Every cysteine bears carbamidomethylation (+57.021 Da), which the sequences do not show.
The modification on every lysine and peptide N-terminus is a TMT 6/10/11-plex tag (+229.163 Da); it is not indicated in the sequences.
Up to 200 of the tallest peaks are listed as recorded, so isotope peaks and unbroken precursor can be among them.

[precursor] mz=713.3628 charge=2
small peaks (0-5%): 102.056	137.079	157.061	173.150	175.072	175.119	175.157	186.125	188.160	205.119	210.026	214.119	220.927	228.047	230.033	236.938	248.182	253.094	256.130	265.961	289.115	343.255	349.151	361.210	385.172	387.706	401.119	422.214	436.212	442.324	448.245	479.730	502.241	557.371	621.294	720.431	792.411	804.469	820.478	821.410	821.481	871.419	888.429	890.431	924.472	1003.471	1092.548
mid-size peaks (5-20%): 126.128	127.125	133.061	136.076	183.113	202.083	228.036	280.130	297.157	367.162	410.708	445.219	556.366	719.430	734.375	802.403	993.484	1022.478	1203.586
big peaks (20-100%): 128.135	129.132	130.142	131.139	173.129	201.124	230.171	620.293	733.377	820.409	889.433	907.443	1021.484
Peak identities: 620.293 b4 | 733.377 b5 | 1021.484 b8 | 131.139 reporter | 820.409 b6 | 230.171 intact tag | 173.129 int LS-CO | 130.142 reporter | 129.132 reporter | 128.135 reporter | 201.124 int LS | 907.443 b7 | 889.433 b7-H2O | 127.125 reporter | 126.128 reporter | 802.403 b6-H2O | 1203.586 b10-H2O | 993.484 a8 | 202.083 int SN | 734.375 b5 iso1 | 183.113 int LS-H2O | 1003.471 b8-H2O | 621.294 b4 iso1 | 361.210 b1 | 186.125 int NV-CO | 214.119 int NV | 205.119 y2 | 175.072 int SS | 821.410 b6 iso1 | 448.245 b2 | 890.431 b7-H2O iso1 | 792.411 a6 | 157.061 int SS-H2O | 289.115 int SSN
Assignment: MSGDLSSNVTVS 99%
Modified residues: only the fixed ones
Theoretical neutral mass: 1424.7020 Da
Mass error: +6.3 ppm
Share of listed intensity explained: 74%
Bonds covered: 8 of 11
Source protein: Keratin, type II cytoskeletal 2 epidermal (KRT2, P35908)
Termini: one end was not made by the enzyme

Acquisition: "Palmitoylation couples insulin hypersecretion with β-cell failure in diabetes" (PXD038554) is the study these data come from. The sample derives from Mus musculus. Sample details: material: pancreatic islets; extract: acyl-RAC palmitoylated protein enrichment. Digestion was done with trypsin. The mass spectrometer was Q Exactive HF.